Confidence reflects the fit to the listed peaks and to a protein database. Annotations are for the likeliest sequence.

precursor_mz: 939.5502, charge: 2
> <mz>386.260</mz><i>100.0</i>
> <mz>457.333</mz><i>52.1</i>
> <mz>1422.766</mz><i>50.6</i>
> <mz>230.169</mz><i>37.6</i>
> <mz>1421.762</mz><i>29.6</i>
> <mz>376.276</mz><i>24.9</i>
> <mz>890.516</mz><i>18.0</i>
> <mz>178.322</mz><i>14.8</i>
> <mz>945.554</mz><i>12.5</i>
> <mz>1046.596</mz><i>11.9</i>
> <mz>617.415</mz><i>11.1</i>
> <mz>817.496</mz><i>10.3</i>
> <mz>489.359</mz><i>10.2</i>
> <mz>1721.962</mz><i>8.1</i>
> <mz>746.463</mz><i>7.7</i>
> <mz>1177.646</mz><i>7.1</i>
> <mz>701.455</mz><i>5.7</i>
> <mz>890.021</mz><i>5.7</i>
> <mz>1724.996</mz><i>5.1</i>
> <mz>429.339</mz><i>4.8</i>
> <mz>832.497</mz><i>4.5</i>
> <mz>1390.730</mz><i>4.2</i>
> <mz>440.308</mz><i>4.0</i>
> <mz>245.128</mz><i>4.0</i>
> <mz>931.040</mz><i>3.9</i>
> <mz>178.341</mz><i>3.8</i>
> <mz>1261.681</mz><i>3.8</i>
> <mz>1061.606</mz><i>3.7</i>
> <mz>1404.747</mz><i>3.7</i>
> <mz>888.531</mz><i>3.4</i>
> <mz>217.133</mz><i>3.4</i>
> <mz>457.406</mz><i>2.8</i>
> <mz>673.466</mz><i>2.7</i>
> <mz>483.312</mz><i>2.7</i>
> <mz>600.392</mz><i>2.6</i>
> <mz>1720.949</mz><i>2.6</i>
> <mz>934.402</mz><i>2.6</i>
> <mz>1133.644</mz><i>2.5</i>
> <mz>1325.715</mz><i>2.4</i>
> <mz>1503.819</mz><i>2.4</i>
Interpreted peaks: 376.276 [y1 +K(+229.16)], 489.359 [y2 +I], 617.415 [y3 +Q], 746.463 [y4 +E], 817.496 [y5 +A], 888.531 [y6 +A], 945.554 [y7 +G], 1046.596 [y8 +T], 1177.646 [y9 +M], 1421.762 [y11 +PF], 890.021 [y12^2+ +K(+229.16)], 457.333 [b2 +VK(+229.16)], 701.455 [b4 +PF], 832.497 [b5 +M], 1061.606 [b8 +TGA], 1261.681 [b10 +AE], 600.392 [y3-17], 1404.747 [y11-17], 440.308 [b2-17], 429.339 [a2], 931.040 [p-17^2+], 217.133 [int PF-28], 245.128 [int PF], 230.169 [cleaved tag], 1422.766 [y11 iso1]
Candidate peptides:
1. VK(+229.16)PFMTGAAEQIK(+229.16) (99%)
Matched intensity: 65%; Bonds covered: 11 of 12; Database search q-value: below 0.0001; Residues the ladder does not order: P3-F4

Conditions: Sample source (organism): Homo sapiens. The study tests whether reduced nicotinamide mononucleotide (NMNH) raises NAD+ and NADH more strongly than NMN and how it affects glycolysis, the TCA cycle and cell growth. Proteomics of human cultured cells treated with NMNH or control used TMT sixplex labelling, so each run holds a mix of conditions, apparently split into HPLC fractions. Sample details: material: cultured cells. Digestion of the proteins employed trypsin. Measured on Orbitrap Fusion Lumos (HCD).